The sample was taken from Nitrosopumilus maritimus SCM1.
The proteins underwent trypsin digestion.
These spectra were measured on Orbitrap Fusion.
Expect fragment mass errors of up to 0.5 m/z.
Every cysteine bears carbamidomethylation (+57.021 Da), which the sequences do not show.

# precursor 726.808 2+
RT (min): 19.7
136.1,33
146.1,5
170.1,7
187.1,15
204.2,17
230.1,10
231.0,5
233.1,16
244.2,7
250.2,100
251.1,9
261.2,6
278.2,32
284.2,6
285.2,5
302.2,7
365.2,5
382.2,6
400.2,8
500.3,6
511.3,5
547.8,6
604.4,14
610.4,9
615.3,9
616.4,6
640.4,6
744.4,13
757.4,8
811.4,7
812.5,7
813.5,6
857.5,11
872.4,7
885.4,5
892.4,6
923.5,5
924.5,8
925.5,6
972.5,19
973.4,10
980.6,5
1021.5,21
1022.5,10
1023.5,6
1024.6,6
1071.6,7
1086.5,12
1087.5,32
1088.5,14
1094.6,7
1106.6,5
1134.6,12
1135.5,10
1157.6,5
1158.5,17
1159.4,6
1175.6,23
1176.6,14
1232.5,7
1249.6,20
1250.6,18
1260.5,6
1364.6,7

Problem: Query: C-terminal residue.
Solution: A = alanine.

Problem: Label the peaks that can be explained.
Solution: y2 +NA 204.2; y9 1088.5; y10 +S 1175.6; b2 +NY 278.2; b3 +S 365.2; b5 +QF 640.4; b7 +HD 892.4; b8 +E 1021.5; b8²⁺ 511.3; b9 +L 1134.6; b10 +D 1249.6; y2-NH3 187.1; y3-NH3 302.2; y9-NH3 1071.6; y10-H2O 1157.6; y10-NH3 1158.5; b2-NH3 261.2; b10-NH3 1232.5; a2 250.2; a9 1106.6; immonium Y 136.1; b8 iso1 1022.5; b9 iso1 1135.5; y10-NH3 iso1 1159.4; y10 iso1 1176.6; b10 iso1 1250.6

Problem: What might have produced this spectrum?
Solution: NYSQFHDELDNA
Est. probability: 99%